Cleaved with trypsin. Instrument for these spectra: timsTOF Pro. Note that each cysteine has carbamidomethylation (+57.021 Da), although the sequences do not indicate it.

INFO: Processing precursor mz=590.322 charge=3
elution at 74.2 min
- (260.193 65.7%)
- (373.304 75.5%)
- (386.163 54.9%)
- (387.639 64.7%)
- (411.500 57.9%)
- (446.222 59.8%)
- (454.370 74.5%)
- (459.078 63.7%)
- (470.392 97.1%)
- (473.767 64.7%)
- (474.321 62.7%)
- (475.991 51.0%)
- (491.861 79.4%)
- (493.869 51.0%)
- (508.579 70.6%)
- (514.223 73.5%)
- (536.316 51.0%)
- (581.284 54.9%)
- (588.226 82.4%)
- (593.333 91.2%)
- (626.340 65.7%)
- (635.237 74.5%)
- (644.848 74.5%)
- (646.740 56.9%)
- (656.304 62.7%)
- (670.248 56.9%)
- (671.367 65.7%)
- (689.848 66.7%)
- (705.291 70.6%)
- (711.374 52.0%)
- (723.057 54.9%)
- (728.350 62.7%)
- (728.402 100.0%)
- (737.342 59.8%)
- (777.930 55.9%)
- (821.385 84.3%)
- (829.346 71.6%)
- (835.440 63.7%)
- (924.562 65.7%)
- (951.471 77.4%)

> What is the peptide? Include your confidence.
VDVNGVNEHALFTILK (0.99)

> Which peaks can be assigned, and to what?
260.193 = y2 | 386.163 = int DVNG | 474.321 = y4 | 536.316 = y9 2+ | 593.333 = y10 2+ | 671.367 = y12 2+ | 689.848 = b13-H2O 2+ | 728.402 = y13 2+ | 777.930 = y14 2+ | 835.440 = y15 2+ | 924.562 = y8-H2O

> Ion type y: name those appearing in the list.
y2, y4, y9, y10, y12, y13, y14 and y15.